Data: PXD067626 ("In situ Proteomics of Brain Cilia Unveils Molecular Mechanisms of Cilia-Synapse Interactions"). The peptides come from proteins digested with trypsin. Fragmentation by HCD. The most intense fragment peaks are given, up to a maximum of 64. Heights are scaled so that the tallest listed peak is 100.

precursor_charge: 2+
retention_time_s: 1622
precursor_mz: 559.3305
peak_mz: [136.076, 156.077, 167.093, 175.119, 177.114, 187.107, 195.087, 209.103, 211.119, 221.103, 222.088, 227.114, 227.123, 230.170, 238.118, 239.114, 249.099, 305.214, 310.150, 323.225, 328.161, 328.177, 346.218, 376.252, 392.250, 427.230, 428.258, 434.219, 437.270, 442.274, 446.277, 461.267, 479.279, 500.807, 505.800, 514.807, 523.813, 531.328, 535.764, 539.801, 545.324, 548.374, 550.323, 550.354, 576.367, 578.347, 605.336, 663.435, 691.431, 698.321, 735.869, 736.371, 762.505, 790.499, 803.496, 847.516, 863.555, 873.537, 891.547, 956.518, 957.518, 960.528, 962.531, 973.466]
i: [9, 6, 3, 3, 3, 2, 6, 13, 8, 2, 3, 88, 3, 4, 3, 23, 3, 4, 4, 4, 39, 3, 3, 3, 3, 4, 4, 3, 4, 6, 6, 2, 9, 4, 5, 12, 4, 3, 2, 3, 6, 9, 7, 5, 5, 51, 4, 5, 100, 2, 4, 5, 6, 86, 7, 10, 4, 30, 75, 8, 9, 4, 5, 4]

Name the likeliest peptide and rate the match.
(tmtpro)-SSVLVTHA
Probability: 99%

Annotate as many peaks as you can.
SV internal (187.107), y2-H2O (209.103), TH-CO internal (211.119), TH-H2O internal (221.103), y2 (227.114), TH internal (239.114), tag ion (305.214), y3-H2O (310.150), y3 (328.161), b1 (392.250), y4 (427.230), b2-H2O (461.267), b2 (479.279), b7-H2O++ (505.800), b7++ (514.807), precursor-H2O++ (550.323), a3 (550.354), b3 (578.347), a4 (663.435), b4 (691.431), a5 (762.505), b5 (790.499), a6 (863.555), b6-H2O (873.537), b6 (891.547)